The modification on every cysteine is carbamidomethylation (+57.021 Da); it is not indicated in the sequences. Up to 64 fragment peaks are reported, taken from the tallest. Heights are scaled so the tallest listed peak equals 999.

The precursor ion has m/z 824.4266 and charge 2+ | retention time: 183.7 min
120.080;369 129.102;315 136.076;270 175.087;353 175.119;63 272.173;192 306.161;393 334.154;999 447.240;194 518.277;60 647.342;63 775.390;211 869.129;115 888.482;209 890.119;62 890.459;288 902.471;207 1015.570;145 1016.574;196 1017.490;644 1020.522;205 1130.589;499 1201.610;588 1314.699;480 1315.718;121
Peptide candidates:
* FWLAIDQETQLQR - favoured
* FWLAIDQQTQLER - outside chance
The evidence is split between these peptides.
Peak identities for the first candidate: b2 = 334.15, y8 = 1017.49, y10 = 1201.61, y9 = 1130.59, y11 = 1314.70, a2 = 306.16, immonium F = 120.08, y7 = 902.47, b3 = 447.24, y1 = 175.12, b4 = 518.28

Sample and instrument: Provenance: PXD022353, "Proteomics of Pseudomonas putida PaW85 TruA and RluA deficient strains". Sample: Pseudomonas putida KT2440. Recorded for this sample: strain: PaW85 (KT2440 isogenic); material: whole cells; genotype: rluA deletion; medium: M9 glucose + casamino acids; time: mid-log phase. The proteins had been digested by trypsin. Spectra from LTQ Orbitrap XL.